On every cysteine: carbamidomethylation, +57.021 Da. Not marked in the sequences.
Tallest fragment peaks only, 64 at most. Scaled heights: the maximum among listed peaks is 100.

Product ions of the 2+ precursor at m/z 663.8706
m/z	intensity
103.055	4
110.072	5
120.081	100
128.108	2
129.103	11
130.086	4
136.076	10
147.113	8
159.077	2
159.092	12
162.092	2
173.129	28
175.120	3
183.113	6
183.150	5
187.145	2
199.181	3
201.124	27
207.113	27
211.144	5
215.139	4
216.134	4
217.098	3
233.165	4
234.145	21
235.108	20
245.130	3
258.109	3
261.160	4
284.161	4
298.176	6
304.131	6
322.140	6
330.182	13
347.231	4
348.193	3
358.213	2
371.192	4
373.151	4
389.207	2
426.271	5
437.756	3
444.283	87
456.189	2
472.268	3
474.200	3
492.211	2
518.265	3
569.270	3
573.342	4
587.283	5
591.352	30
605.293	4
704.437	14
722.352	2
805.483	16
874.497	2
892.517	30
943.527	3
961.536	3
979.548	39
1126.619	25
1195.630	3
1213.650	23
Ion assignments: [(147.113, "y1"), (234.145, "y2"), (347.231, "y3"), (444.283, "y4"), (591.352, "y5"), (704.437, "y6"), (805.483, "y7"), (892.517, "y8"), (979.548, "y9"), (1126.619, "y10"), (1213.650, "y11"), (201.124, "b2"), (348.193, "b3"), (129.103, "y1-H2O"), (130.086, "y1-NH3"), (216.134, "y2-H2O"), (426.271, "y4-H2O"), (573.342, "y5-H2O"), (437.756, "y8-H2O 2+"), (961.536, "y9-H2O"), (1195.630, "y11-H2O"), (183.113, "b2-H2O"), (330.182, "b3-H2O"), (605.293, "b6-H2O"), (173.129, "a2"), (183.150, "int. PL-CO"), (187.145, "int. TL-CO"), (207.113, "int. SF-CO"), (211.144, "int. PL"), (215.139, "int. TL"), (217.098, "int. SF-H2O"), (233.165, "int. LF-CO"), (235.108, "int. SF"), (245.130, "int. FP"), (261.160, "int. LF"), (298.176, "int. PLS"), (304.131, "int. SFS-H2O"), (322.140, "int. SFS"), (358.213, "int. LFP"), (120.081, "immonium F")]
Possible identities:
1. ISFSSTLFPLSK, probability 99%
PTMs: none
Elemental formula: C63H99N13O18
Mass error: +2.7 ppm
Bonds covered: 11 of 11
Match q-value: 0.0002
Taxon: Plasmodium falciparum

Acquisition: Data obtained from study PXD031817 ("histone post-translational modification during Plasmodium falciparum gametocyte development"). The sample was obtained from Plasmodium falciparum 3D7. The sample: strain: 3D7; material: gametocytes; extract: acid-extracted histones, in-gel digest. The digestion used trypsin. The spectra were recorded on Q Exactive Plus.